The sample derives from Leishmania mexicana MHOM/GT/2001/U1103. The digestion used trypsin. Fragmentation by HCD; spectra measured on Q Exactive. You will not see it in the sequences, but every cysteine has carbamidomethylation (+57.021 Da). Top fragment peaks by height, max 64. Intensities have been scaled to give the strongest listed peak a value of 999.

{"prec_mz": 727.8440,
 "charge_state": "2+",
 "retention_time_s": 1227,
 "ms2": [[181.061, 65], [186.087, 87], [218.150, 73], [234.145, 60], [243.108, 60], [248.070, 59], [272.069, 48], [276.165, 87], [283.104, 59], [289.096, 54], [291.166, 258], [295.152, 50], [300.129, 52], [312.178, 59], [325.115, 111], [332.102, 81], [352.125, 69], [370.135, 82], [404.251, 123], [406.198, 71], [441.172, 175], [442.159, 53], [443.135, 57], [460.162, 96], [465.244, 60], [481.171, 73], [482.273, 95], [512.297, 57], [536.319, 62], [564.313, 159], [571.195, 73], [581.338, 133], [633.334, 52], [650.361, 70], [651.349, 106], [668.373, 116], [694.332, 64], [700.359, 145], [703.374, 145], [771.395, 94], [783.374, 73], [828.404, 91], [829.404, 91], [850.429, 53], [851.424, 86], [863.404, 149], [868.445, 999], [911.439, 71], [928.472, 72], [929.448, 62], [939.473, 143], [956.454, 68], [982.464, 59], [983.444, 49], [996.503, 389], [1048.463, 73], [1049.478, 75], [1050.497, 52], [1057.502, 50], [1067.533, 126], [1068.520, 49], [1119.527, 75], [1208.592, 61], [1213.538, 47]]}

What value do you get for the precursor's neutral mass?
1453.673 Da, which is the difference m/z − 1.00728 multiplied by 2.

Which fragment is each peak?
y2 +HR (312.178); y4 +TV (512.297); y6 +GM (700.359); y7 +A (771.395); y8 +P (868.445); y9 +A (939.473); y10 +G (996.503); y11 +A (1067.533); y2-NH3 (295.152); y8-H2O (850.429); y8-NH3 (851.424); y11-NH3 (1050.497); b4-H2O (370.135); b5-H2O (441.172); b5-NH3 (442.159); internal-GNA (243.108); internal-GNAG (300.129)

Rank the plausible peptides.
ESGNAGAPAGMTVHR (99%)

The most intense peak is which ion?
The peak at m/z 868.445 comes from y8, that is, the last 8 residues (PAGMTVHR), charge 1+.

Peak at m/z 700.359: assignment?
m/z 700.359 is y6: the last 6 residues (GMTVHR), charge 1+.

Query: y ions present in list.
y2, y4, y6, y7, y8, y9, y10 and y11.

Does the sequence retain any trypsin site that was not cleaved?
No, none.